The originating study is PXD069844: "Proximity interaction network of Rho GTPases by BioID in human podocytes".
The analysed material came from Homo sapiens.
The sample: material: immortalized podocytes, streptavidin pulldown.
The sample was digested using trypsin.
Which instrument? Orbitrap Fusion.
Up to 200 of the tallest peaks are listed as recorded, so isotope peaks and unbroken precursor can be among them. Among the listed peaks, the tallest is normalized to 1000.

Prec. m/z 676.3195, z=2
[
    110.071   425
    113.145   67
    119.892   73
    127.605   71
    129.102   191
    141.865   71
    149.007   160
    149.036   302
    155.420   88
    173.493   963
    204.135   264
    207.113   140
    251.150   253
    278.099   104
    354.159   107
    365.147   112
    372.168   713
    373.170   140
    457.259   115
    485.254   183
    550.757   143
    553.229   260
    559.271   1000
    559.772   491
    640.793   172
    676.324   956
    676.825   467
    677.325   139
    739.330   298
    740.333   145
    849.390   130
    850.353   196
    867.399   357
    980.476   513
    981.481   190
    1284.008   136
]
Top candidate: AYHLQK[Carboxymethyl]STC[Carboxymethyl]GK
Reliability: 75%
Peak annotations:
mz,ion
110.071,immonium H
129.102,y1-H2O
204.135,y2
207.113,a2
251.150,int. HL
354.159,b3-H2O
365.147,y3
372.168,b3
373.170,b3 iso1
457.259,a4
485.254,b4
550.757,y9-NH3++
553.229,y5
559.271,y9++
559.772,y9++ iso1
640.793,y10++
676.324,precursor++
676.825,precursor++ iso1
677.325,precursor++ iso2
739.330,y6
740.333,y6 iso1
849.390,y7-H2O
850.353,y7-NH3
867.399,y7
980.476,y8
981.481,y8 iso1